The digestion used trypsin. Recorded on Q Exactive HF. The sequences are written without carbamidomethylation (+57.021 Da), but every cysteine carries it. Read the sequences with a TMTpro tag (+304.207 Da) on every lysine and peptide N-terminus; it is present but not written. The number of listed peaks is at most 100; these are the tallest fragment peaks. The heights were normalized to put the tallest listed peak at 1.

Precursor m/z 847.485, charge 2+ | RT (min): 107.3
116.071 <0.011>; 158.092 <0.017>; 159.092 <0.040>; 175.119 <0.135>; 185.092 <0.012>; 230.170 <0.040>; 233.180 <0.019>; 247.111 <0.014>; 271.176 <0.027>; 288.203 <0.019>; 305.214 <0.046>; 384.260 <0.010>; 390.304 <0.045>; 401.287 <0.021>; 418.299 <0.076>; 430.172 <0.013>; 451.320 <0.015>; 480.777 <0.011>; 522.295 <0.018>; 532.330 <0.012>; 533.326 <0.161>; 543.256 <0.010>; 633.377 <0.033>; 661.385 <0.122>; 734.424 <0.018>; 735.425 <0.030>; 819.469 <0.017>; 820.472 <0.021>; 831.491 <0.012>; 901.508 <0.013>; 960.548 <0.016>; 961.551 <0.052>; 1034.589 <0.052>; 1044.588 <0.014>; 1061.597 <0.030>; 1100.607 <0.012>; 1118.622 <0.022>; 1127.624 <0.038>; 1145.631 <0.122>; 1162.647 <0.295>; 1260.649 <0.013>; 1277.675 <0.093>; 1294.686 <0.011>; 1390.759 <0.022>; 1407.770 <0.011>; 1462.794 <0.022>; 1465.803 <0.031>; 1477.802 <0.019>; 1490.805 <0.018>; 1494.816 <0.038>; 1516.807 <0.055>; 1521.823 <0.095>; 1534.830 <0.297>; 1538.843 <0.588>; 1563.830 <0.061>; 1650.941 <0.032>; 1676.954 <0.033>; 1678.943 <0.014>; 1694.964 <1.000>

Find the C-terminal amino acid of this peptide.
Arginine, i.e. R.

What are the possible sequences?
LDQWLTTMLLR, probability 0.99

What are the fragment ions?
158.092 = y1-NH3, 159.092 = immonium W, 175.119 = y1, 271.176 = y2-NH3, 288.203 = y2, 305.214 = tag ion, 384.260 = y3-NH3, 390.304 = a1, 401.287 = y3, 418.299 = b1, 430.172 = int(DQW), 532.330 = y4, 533.326 = b2, 543.256 = int(DQWL), 633.377 = y5, 661.385 = b3, 734.424 = y6, 960.548 = b5, 1061.597 = b6, 1162.647 = b7

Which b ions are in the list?
b1, b2, b3, b5, b6 and b7.

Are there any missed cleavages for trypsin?
None were missed.

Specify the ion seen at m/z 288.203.
At m/z 288.203 the ion is y2, which denotes the last 2 residues (LR), charge 1+.

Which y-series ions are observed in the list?
y1, y2, y3, y4, y5 and y6.